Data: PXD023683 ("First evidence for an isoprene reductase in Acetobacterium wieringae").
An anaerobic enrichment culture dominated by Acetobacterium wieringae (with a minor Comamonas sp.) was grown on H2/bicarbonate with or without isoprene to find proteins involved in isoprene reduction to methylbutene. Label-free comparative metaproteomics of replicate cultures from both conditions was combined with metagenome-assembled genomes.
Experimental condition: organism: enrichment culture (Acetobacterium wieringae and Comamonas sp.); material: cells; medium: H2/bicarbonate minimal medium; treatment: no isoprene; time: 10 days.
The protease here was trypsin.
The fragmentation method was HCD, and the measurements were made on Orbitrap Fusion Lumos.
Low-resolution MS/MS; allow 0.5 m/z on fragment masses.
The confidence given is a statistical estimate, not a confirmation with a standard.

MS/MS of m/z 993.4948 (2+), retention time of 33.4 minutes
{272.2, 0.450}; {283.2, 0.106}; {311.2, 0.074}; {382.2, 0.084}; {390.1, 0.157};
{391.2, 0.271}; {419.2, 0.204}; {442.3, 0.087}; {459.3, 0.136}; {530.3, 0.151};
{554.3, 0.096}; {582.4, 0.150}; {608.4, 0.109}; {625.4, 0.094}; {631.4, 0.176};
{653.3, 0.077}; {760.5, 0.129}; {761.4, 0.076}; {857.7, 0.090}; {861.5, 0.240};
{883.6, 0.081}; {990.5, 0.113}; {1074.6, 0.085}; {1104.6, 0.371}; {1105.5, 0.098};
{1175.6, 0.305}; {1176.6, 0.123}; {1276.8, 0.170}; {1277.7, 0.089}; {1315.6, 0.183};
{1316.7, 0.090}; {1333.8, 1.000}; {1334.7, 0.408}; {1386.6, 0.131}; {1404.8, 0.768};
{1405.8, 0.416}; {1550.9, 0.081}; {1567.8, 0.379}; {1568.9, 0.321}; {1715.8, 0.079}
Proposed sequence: TGLFYAGTANETETAQAIK [0.99]
Modifications: none
Chemical formula: C87H136N22O31
Share of listed intensity explained: 89%
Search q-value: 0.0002
Neutral mass: 1984.975 Da
Interpreted peaks:
272.2,b3+
391.2,a4+
419.2,b4+
442.3,y4-NH3+
459.3,y4+
530.3,y5+
554.3,a5+
582.4,b5+
625.4,a6+
631.4,y6+
653.3,b6+
760.5,y7+
761.4,y7+ isotope
861.5,y8+
990.5,y9+
1104.6,y10+
1105.5,y10+ isotope
1175.6,y11+
1176.6,y11+ isotope
1276.8,y12+
1277.7,y12+ isotope
1315.6,y13-H2O+
1316.7,y13-H2O+ isotope
1333.8,y13+
1334.7,y13+ isotope
1386.6,y14-H2O+
1404.8,y14+
1405.8,y14+ isotope
1567.8,y15+
1568.9,y15+ isotope